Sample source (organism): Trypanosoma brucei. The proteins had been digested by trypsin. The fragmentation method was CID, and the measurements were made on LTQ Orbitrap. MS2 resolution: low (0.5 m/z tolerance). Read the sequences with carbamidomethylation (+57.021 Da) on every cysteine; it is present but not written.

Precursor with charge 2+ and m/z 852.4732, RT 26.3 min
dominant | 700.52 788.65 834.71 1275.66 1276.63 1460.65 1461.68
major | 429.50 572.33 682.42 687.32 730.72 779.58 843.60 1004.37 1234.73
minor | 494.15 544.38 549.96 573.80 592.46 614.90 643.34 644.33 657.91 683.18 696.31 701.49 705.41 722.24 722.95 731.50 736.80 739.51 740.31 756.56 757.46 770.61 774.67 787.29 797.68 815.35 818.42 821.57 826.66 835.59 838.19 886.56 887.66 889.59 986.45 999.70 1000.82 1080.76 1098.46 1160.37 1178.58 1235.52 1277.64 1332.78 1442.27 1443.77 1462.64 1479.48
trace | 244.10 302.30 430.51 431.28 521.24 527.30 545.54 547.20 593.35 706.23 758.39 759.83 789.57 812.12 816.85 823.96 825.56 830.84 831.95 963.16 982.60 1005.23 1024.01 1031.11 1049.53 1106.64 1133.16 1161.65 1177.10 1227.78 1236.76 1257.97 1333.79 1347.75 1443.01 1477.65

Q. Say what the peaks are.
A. 244.10 [y2 +PK], 429.50 [y4 +GK], 544.38 [y5 +D], 700.52 [y6 +R], 815.35 [y7 +D], 886.56 [y8 +A], 999.70 [y9 +I], 1227.78 [y11 +EV], 739.51 [y13^2 +SY], 705.41 [b6], 818.42 [b7 +I], 889.59 [b8 +A], 1004.37 [b9 +D], 1275.66 [b11 +RD], 1332.78 [b12 +G], 1460.65 [b13 +K], 779.58 [b14^2 +P], 527.30 [y5-NH3], 682.42 [y6-H2O], 982.60 [y9-NH3], 1080.76 [y10-H2O], 687.32 [b6-H2O], 1443.77 [b13-NH3], 730.72 [y13-H2O^2 or b13^2], 843.60 [precursor-H2O^2], 430.51 [y4 iso1], 701.49 [y6 iso1], 706.23 [b6 iso1], 887.66 [y8 iso1], 1005.23 [b9 iso1], 1276.63 [b11 iso1], 1333.79 [b12 iso1]

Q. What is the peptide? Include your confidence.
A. LLSYEVIADRDGKPK 0.99

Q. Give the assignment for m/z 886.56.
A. The peak at m/z 886.56 is assigned to y8, which represents the last 8 residues (ADRDGKPK), charge 1+.